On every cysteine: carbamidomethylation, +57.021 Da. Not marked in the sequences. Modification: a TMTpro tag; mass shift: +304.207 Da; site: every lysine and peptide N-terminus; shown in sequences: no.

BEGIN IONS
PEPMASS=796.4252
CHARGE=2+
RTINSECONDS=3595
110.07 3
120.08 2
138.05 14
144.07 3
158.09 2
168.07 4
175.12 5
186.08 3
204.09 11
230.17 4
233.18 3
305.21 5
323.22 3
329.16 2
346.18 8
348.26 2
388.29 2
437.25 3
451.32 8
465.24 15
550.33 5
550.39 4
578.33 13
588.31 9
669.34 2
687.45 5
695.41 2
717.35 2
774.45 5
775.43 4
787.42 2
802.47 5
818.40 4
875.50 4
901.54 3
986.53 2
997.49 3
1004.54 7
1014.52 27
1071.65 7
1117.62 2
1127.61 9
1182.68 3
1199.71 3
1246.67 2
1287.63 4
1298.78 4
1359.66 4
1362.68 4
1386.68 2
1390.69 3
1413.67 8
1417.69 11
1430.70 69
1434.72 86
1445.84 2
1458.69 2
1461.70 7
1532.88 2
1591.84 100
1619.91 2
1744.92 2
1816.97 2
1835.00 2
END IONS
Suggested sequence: CLPVTELENGR
Estimated confidence: confident
Modifications: only the fixed ones; Formula: C61[13C]7H115N17[15N]2O22S; Monoisotopic mass: 1590.8360 Da; Explained intensity: 43%; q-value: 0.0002; Protein match: Complement factor H (Cfh, Q91YB6); Residues: 146-156; Residues the ladder does not order: P3-V4, N9-G10
Peak identities: y1-17 158.09 | y1 175.12 | tag ion 305.21 | y3-17 329.16 | y3 346.18 | a1 437.25 | b1 465.24 | a2 550.33 | b2 578.33 | y5 588.31 | int(PVTELE) 669.34 | y6 717.35 | b4 774.45 | precursor-18^2 787.42 | y7 818.40 | b5 875.50 | b6-18 986.53 | y9-17 997.49 | b6 1004.54 | y9 1014.52 | b7 1117.62 | y10 1127.61 | b8 1246.67 | precursor 1591.84

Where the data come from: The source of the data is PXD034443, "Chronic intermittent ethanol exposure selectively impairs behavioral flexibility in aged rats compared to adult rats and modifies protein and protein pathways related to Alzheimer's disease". organism=Rattus norvegicus. Enzymatic digestion was performed using trypsin. Analysis was carried out on Q Exactive HF.